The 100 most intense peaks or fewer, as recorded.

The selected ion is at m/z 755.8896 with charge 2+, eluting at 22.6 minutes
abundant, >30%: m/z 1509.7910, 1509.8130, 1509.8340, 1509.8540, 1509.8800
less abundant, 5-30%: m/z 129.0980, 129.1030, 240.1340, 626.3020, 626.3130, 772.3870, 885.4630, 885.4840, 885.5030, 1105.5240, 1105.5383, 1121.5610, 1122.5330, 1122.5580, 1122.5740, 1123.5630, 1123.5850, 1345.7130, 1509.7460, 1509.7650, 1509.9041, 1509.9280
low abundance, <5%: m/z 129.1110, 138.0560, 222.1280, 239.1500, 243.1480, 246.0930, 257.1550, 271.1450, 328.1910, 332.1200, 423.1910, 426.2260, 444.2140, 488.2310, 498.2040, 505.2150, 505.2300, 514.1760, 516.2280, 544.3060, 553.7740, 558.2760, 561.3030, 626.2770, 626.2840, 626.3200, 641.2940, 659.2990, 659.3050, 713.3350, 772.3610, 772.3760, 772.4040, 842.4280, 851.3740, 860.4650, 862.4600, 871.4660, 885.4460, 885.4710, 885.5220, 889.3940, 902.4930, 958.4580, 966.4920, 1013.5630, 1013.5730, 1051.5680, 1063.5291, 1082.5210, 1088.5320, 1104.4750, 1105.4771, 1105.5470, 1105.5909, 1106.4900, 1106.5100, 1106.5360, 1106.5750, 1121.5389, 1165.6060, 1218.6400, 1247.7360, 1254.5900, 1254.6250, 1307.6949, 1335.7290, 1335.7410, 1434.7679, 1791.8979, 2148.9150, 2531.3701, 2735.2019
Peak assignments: 239.1500 [b(2)-H2O], 240.1340 [b(2)-NH3], 498.2040 [y(4)], 626.3020 [y(5)], 641.2940 [b(6)-H2O], 659.2990 [b(6)], 772.3870 [b(7)], 885.4710 [b(8)], 1013.5630 [b(9)], 1082.5210 [y(9)], 1254.5900 [y(11)]
Proposed peptides:
* KQATDDIIKNMSF: 0.90
Formula: C65H107N17O22S; Theoretical neutral mass: 1509.7497 Da; Intensity explained: 6%; Backbone bonds with an ion: 6 of 12; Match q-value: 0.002; Source protein: Intraflagellar transport protein 74 homolog (IFT74, Q96LB3); Residues: 212-224; Observed mass: 1509.765 Da; Order not fixed by the main ion series: K1-Q2, A3-T4, N10-F13

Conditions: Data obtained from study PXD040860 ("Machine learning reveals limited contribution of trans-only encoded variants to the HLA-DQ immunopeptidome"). Taxon: Homo sapiens. Recorded for this sample: run type: fraction series; strain: IHW09063; material: HLA-homozygous B lymphoblastoid cells; medium: RPMI with 15% fetal bovine serum and sodium pyruvate; extract: HLA-DQ-bound peptides (SPVL3 antibody affinity eluate); fraction: RP-HPLC fraction 22. No protease step here; the peptides were measured undigested. The instrument used was TripleTOF 5600.